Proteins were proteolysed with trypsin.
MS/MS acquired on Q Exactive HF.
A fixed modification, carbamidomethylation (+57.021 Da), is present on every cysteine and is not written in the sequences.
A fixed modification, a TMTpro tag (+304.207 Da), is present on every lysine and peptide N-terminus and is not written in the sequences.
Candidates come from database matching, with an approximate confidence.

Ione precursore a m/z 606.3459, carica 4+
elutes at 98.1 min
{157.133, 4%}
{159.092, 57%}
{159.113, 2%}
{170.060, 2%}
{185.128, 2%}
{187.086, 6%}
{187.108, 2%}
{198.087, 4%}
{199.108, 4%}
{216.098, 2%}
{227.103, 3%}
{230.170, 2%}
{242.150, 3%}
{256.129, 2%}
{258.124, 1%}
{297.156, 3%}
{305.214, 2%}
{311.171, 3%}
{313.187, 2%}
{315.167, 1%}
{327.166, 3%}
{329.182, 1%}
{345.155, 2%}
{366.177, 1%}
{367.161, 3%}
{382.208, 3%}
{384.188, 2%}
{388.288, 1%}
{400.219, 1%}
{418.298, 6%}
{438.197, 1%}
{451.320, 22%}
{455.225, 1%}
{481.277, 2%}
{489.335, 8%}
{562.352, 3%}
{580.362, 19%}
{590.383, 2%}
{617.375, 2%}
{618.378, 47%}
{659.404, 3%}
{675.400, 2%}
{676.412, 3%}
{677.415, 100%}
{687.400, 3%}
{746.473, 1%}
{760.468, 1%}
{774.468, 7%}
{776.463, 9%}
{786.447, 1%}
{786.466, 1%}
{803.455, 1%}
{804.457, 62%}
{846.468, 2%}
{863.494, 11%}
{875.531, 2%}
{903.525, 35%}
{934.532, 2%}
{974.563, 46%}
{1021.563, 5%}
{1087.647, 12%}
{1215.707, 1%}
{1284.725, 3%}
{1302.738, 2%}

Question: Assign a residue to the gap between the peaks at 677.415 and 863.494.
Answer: Observed 186.079, residue mass 186.079, matched to tryptophan (W).

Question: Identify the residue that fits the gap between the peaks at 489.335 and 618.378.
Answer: Observed difference: 129.043. Matching residue: glutamate (E). Residue mass: 129.043.

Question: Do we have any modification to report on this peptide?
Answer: None to report.

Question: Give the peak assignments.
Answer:
* 451.320 = y(1) +K
* 580.362 = y(2) +E
* 677.415 = y(3) +P
* 863.494 = y(4) +W
* 934.532 = y(5) +A
* 1021.563 = y(6) +S
* 418.298 = b(1) +L
* 489.335 = b(2) +A
* 618.378 = b(3) +E
* 804.457 = b(4) +W
* 903.525 = b(5) +V
* 974.563 = b(6) +A
* 1087.647 = b(7) +I
* 1215.707 = b(8) +Q
* 1302.738 = b(9) +S
* 562.352 = y(2)-18
* 659.404 = y(3)-18
* 846.468 = y(4)-17
* 786.447 = b(4)-18
* 1284.725 = b(9)-18
* 590.383 = a(3)
* 776.463 = a(4)
* 875.531 = a(5)
* 157.133 = internal-AI-28
* 159.113 = internal-SV-28
* 185.128 = internal-AI
* 187.108 = internal-SV
* 198.087 = internal-QS-18
* 199.108 = internal-PE-28
* 216.098 = internal-QS
* 227.103 = internal-PE
* 242.150 = internal-IQ
* 258.124 = internal-AW
* 297.156 = internal-QSV-18
* 311.171 = internal-IQS-18
* 313.187 = internal-AIQ
* 315.167 = internal-QSV
* 329.182 = internal-IQS
* 345.155 = internal-SAW
* 400.219 = internal-AIQS
* 159.092 = imm. W
* 305.214 = intact tag

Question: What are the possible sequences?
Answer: LAEWVAIQSVSAWPEK, probability 99%

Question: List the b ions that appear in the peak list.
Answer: b1, b2, b3, b4, b5, b6, b7, b8 and b9.

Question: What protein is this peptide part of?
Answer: Cytosolic non-specific dipeptidase (Cndp2, Q6Q0N1), residues 22 to 37.

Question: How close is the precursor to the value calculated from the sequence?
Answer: Against the calculated m/z of 606.3461, the error is -0.3 ppm.